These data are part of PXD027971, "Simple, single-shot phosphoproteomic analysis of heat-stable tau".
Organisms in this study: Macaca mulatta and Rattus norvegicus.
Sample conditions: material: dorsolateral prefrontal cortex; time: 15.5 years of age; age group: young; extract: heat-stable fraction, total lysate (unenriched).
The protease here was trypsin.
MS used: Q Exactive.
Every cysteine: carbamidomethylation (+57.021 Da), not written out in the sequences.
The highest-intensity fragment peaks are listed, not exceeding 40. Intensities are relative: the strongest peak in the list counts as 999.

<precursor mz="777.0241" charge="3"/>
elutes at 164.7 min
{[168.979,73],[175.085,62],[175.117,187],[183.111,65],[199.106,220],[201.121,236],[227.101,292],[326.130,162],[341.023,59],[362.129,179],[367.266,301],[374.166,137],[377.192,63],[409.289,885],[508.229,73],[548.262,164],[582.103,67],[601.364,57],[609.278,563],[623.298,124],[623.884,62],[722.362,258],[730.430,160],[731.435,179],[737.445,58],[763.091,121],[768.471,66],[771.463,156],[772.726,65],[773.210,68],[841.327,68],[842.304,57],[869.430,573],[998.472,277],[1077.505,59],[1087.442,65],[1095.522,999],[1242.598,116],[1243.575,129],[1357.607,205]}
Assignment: EVDADGNGTIDFPEFLTMMAR (prob. 99%)
Mods: none; Chemical formula: C100H153N25O35S2; Theoretical neutral mass: 2328.0402 Da; Explained intensity: 62%; Bonds covered: 10 of 20; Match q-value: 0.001; Measured neutral mass: 2328.050 Da; Stretches of unproven order: E1-I10, M19-A20
Annotated peaks:
y1 175.12
PE-CO internal 199.11
a2 201.12
PE internal 227.10
b3-H2O 326.13
FPE internal 374.17
y3 377.19
y4 508.23
y9++ 548.26
y5 609.28
y6 722.36
b9-H2O 841.33
b9-NH3 842.30
y7 869.43
y8 998.47
y9-H2O 1077.51
b11 1087.44
y9 1095.52
y10 1242.60
y11 1357.61